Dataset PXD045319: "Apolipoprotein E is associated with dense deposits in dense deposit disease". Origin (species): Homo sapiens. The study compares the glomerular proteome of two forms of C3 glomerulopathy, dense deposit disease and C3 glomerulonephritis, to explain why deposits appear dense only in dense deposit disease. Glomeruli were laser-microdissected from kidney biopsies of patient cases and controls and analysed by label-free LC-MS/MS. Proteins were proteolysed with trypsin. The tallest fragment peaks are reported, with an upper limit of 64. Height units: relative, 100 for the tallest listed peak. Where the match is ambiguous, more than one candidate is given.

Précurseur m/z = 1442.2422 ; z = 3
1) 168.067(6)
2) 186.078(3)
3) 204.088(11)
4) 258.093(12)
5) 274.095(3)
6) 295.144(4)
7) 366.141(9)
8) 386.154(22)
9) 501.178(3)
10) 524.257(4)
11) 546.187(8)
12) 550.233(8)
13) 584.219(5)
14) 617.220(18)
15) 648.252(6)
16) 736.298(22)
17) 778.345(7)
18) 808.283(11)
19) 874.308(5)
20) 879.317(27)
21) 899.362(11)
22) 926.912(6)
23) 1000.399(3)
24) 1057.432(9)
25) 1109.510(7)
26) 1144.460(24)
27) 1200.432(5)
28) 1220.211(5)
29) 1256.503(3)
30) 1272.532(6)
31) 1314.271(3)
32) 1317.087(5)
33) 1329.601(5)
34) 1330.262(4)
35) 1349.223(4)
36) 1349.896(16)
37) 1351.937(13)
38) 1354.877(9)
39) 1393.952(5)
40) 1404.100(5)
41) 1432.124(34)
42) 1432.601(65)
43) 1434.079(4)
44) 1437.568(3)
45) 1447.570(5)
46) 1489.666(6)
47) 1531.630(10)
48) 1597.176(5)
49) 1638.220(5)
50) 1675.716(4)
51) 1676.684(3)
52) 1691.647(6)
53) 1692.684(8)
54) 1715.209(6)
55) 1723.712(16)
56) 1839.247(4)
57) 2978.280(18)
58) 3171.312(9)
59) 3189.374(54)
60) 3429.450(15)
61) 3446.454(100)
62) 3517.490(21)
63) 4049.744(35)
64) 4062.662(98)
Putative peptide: FDPC[Carbamidomethyl]QC[Carbamidomethyl]APC[Carbamidomethyl]PNN[Deamidated]GRPTLSGTEC[Carbamidomethyl]LC[Carbamidomethyl]VC[Carbamidomethyl]QSGTYGENC[Carbamidomethyl]EK - 40%
Precursor neutral mass: 4323.705 Da
Fragment ions: internal PC[Carbamidomethyl] = 258.09 | internal PC[Carbamidomethyl]Q = 386.15 | internal DPC[Carbamidomethyl]Q = 501.18 | internal PC[Carbamidomethyl]QC[Carbamidomethyl] = 546.19 | y4 = 550.23 | internal PC[Carbamidomethyl]PNN[Deamidated] = 584.22 | internal PC[Carbamidomethyl]QC[Carbamidomethyl]A = 617.22 | b5 = 648.25 | y6 = 736.30 | b6 = 808.28 | b7 = 879.32 | y7 = 899.36 | y8 = 1000.40 | y9 = 1057.43 | y10 = 1144.46 | y11 = 1272.53 | y25^2 = 1432.12 | y13 = 1531.63 | y14 = 1691.65 | y30-17^2 = 1715.21 | y30^2 = 1723.71 | y32^2 = 1839.25 | y26 = 2978.28 | y28-18 = 3171.31 | y28 = 3189.37 | y30-17 = 3429.45 | y30 = 3446.45 | y31 = 3517.49 | y35 = 4062.66